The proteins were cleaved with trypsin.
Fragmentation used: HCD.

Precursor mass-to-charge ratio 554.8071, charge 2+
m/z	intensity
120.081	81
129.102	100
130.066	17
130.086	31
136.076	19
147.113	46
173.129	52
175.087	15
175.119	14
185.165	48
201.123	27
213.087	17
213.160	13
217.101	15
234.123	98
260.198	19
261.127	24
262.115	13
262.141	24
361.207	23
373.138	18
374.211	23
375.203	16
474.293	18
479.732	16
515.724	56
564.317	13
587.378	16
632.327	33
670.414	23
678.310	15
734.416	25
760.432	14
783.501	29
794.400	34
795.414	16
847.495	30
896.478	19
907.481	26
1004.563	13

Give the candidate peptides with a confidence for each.
NFLM(ox)LLVDK
Est. probability: 99%

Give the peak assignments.
imm(F)	120.081
y1-H2O	129.102
y1-NH3	130.086
y1	147.113
a2	234.123
b2	262.115
y2	262.141
y3	361.207
int(LM(ox)L)	374.211
b3	375.203
y4	474.293
y5	587.378
y6-CH4SO	670.414
y6	734.416
y7-CH4SO	783.501
y7	847.495